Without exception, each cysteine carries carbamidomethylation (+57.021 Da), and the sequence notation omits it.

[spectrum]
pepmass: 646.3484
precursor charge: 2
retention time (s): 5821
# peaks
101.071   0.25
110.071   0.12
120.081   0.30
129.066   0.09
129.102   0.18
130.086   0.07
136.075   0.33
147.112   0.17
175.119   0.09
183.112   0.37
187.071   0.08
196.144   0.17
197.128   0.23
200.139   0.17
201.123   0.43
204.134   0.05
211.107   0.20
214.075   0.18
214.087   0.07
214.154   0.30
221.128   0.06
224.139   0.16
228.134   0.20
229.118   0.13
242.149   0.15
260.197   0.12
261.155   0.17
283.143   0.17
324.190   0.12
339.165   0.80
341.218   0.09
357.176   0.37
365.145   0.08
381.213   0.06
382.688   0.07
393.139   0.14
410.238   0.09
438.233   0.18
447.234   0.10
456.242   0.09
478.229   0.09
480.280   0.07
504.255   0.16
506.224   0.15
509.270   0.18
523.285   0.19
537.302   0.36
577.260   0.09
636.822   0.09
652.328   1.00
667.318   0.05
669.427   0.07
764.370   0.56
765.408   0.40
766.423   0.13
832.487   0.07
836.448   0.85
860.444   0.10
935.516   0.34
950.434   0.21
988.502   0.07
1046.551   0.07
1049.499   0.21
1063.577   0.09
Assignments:
- 147.112: y1
- 260.197: y2
- 480.280: y4
- 537.302: y5
- 652.328: y6
- 765.408: y7
- 836.448: y8
- 935.516: y9
- 1063.577: y10
- 229.118: b2
- 357.176: b3
- 456.242: b4
- 129.102: y1-H2O
- 130.086: y1-NH3
- 1046.551: y10-NH3
- 211.107: b2-H2O
- 339.165: b3-H2O
- 438.233: b4-H2O
- 509.270: b5-H2O
- 201.123: a2
- 200.139: internal-VQ-CO
- 228.134: internal-VQ
- 393.139: internal-N[+0.9840]GGY
- 101.071: immonium Q
- 136.075: immonium Y
Peptide: EVQVAIN[+0.9840]GGYIK, very high
Chemical formula: C58H94N14O19; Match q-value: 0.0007; Precursor neutral mass: 1290.682 Da; Stretches of unproven order: E1-V2, G9-Y10

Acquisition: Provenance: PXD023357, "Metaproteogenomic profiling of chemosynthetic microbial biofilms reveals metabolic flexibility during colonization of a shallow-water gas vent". Sample details: organism: microbial mat metagenome (Epsilon- and Gammaproteobacteria); material: filamentous microbial biofilm; setting: shallow-water marine gas vent, about 3 m depth; extract: total protein, Laemmli buffer and urea, in-gel trypsin digest; method: label-free nanoLC-MS/MS, C18, Q Exactive HF, data-dependent acquisition. Peptides were generated by digestion with trypsin.